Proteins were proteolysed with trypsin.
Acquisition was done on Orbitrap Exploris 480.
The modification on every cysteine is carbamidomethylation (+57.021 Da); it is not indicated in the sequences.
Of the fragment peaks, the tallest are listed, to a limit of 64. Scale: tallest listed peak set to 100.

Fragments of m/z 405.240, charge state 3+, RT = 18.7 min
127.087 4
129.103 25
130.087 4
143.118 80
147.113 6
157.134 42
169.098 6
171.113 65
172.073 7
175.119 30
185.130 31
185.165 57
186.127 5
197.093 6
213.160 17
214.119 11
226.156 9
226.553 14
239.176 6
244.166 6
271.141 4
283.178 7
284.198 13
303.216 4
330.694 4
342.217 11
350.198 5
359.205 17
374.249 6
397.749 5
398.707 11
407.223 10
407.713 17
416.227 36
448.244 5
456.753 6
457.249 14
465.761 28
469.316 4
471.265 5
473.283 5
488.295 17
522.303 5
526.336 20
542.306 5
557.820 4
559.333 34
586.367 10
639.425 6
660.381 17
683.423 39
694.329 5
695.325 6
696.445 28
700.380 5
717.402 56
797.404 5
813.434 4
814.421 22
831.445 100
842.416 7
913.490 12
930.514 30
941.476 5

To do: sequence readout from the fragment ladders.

Since the precursor at m/z 405.240 has charge 3+, its neutral mass is 1212.698 Da.

y series, read from the C-terminus, starting from water plus a proton (19.018):
y1 175.119: +156.101 = R
y2 303.216: +128.097 = K
y3 374.249: +71.033 = A
y4 488.295: +114.046 = N
y5 559.333: +71.038 = A
y6 660.381: +101.048 = T
y7 717.402: +57.021 = G
y8 831.445: +114.043 = N
y9 930.514: +99.069 = V
From: last y ion; to: whole peptide (MH+); difference: 283.19 = a stretch of undetermined residues

From a start of one proton (1.007), the b ions read from the N-terminal end:
b2 171.113: +170.106 = possibly A + V, or G + L/I
b3 284.198: +113.085 = L/I

Together the steps give {170.106}LVNGTANAKR, with each open stretch written as its mass. Each L may be isoleucine.

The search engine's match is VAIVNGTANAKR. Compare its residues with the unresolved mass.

170.106 Da is VA, whose residues add up to 170.106.
Calculated mass 1212.694 Da; observed 1212.698 Da.

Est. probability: 0.99
Assignments: y8 (831.445) | a2 (143.118) | b2 (171.113) | internal IV-CO (185.165) | y7 (717.402) | internal AI-CO (157.134) | y8^2 (416.227) | y5 (559.333) | internal AI (185.130) | y1 (175.119) | y9 (930.514) | y9^2 (465.761) | y8-NH3 (814.421) | y6 (660.381) | internal IV (213.160) | y8-NH3^2 (407.713) | y7^2 (359.205) | y4 (488.295) | y9-NH3^2 (457.249) | b3 (284.198) | y9-NH3 (913.490) | internal VN (214.119) | y8-H2O^2 (407.223) | internal NG (172.073) | y3 (374.249) | y9-H2O^2 (456.753) | y10^2 (522.303) | y5-NH3 (542.306) | y7-H2O^2 (350.198) | y4-NH3 (471.265) | y7-NH3 (700.380) | y8-H2O (813.434) | y6^2 (330.694) | y2 (303.216) | y11^2 (557.820) | internal VNG (271.141)
Likely co-fragmented peptide: IGIGPKPK, 2+, precursor 405.27. Ions: y1 (147.113) | y2 (244.166) | y4 (469.316) | y5 (526.336) | y6 (639.425) | y7 (696.445)